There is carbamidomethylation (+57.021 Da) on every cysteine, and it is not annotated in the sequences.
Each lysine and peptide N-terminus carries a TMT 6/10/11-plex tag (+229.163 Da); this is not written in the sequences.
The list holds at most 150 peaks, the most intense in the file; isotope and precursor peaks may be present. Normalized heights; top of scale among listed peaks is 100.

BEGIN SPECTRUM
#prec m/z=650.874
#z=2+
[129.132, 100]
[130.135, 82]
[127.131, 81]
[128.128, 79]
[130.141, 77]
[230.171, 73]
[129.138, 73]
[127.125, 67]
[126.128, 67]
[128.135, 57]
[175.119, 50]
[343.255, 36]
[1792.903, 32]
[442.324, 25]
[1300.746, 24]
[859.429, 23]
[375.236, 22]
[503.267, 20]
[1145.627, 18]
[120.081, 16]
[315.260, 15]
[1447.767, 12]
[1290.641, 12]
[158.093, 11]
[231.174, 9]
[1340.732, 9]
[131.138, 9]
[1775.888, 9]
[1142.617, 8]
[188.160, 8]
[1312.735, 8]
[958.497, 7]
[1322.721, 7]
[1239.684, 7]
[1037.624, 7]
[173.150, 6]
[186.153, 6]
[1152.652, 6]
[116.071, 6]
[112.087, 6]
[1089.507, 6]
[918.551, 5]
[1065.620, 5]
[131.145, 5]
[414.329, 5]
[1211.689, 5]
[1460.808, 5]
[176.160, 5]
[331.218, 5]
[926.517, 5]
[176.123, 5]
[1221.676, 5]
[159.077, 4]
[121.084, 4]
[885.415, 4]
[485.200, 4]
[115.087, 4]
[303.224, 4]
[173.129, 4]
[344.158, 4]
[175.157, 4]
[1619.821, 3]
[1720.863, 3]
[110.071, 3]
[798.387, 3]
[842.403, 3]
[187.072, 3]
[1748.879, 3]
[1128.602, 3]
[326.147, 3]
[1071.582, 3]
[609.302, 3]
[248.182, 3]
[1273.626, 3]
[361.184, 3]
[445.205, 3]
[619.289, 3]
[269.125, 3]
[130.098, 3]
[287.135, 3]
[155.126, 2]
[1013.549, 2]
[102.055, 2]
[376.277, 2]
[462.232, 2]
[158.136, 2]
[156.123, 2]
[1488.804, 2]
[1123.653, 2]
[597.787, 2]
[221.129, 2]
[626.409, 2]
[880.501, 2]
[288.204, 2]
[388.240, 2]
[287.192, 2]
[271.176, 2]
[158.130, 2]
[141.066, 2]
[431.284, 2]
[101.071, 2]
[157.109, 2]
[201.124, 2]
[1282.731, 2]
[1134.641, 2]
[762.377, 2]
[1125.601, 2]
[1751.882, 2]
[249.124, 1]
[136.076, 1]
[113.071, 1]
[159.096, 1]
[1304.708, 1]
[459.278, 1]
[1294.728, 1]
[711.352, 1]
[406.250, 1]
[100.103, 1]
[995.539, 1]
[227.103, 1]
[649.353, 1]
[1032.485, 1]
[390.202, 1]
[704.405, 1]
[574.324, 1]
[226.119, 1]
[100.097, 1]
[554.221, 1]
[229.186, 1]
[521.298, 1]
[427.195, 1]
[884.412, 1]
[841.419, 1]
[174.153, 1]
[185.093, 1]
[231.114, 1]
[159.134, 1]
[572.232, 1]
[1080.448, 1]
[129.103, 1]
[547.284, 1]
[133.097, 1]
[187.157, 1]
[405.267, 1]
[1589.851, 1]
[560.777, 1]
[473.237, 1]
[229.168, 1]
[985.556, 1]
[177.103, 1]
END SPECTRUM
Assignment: LVPSQGDSIR
Posterior probability: 99%
Mods: only the fixed ones
Bond coverage: 8 of 9
From protein: Zinc finger protein 114 (ZNF114, Q8NC26)
Species: Homo sapiens
Precursor neutral mass: 1299.733 Da
Stretches of unproven order: G6-D7
Peak identities:
y1 175.12
y2 288.20
y3 375.24
y5 547.28
y7 762.38
y8 859.43
y9 958.50
b1 343.26
b2 442.32
b4 626.41
b7 926.52
b8 1013.55
y1-18 157.11
y1-17 158.09
y2-17 271.18
y4-17 473.24
y8-18 841.42
y8-17 842.40
b8-18 995.54
a1 315.26
a2 414.33
a8 985.56
parent 1300.75
internal PSQGD 485.20
internal PSQGDS 572.23
imm. Q 101.07
imm. R-17 112.09
intact tag 230.17
reporter ion 126.13
reporter ion 127.13
reporter ion 127.13
reporter ion 128.13
reporter ion 128.14
reporter ion 129.13
reporter ion 129.14
reporter ion 130.14
reporter ion 130.14
reporter ion 131.14
reporter ion 131.15
y1 iso1 176.12
intact tag iso1 231.17

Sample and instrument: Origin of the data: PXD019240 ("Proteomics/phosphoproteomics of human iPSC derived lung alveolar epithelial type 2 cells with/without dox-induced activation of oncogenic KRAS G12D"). Sample from Homo sapiens. Recorded for this sample: strain: iPSC line with NKX2-1 GFP and SFTPC tdTomato reporters; material: iPSC-derived alveolar epithelial type 2 cells; genotype: doxycycline-inducible KRAS G12D in AAVS1; extract: whole proteome; tmt mix: doxycycline vs vehicle. Digestion enzyme: trypsin. Spectra from Q Exactive HF-X. These are deconvoluted peaks, so an ion of higher charge, the precursor included, can appear at its 1+ m/z.